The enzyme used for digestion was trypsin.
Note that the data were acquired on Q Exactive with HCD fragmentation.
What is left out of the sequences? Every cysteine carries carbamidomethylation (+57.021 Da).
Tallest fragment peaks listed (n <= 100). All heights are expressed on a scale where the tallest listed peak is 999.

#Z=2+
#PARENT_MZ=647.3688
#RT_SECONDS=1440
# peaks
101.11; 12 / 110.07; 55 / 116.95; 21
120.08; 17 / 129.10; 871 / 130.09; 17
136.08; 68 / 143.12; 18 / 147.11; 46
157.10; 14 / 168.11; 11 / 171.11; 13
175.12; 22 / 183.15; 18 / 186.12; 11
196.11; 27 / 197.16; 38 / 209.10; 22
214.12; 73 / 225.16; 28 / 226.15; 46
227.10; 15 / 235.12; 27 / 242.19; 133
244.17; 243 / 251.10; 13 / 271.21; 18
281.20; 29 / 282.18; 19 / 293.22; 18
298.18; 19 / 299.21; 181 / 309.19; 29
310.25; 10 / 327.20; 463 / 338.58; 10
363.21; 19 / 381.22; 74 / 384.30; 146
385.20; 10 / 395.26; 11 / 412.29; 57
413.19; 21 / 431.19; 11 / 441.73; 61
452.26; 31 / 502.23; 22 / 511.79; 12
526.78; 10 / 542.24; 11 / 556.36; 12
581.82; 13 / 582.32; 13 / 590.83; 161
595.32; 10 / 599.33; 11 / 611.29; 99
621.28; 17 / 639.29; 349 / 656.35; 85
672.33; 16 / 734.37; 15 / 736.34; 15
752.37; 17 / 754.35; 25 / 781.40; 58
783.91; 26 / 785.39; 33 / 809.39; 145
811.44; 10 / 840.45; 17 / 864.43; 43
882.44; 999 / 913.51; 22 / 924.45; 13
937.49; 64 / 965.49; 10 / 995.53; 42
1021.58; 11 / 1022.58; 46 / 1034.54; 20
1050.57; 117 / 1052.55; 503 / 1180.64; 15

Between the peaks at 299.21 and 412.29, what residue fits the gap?
Difference 113.08, in line with leucine or isoleucine (L/I) (residue mass 113.08).

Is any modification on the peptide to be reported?
No, nothing to report.

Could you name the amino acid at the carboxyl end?
Lysine (K).

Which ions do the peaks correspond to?
101.11 → immonium K
110.07 → immonium H
120.08 → immonium F
129.10 → y1-H2O
130.09 → y1-NH3
143.12 → int(GL-CO)
147.11 → y1
171.11 → int(GL)
186.12 → int(KG)
209.10 → int(AH)
225.16 → b2-NH3
226.15 → y2-H2O
227.10 → int(PE)
235.12 → int(HP)
242.19 → b2
244.17 → y2
271.21 → a3
281.20 → b3-H2O
282.18 → b3-NH3
299.21 → b3
363.21 → y3-H2O
381.22 → y3
384.30 → a4
395.26 → b4-NH3
412.29 → b4
413.19 → int(GFAH)
431.19 → int(PEGF)
441.73 → y8 2+
452.26 → y4
502.23 → int(PEGFA)
526.78 → y10 2+
581.82 → y11-H2O 2+
582.32 → y11-NH3 2+
590.83 → y11 2+
599.33 → y5
639.29 → int(PEGFAH)
656.35 → y6
785.39 → y7
864.43 → y8-H2O
882.44 → y8
913.51 → b9
995.53 → y9
1022.58 → a10
1034.54 → y10-H2O
1050.57 → b10
1052.55 → y10
1180.64 → y11

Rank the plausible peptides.
* IKGLPEGFAHPK 0.99

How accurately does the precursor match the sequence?
Computed m/z 647.3693, giving -0.8 ppm error.

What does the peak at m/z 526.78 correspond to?
m/z 526.78 is assigned as y10 2+, that is, the last 10 residues (GLPEGFAHPK), charge 2+.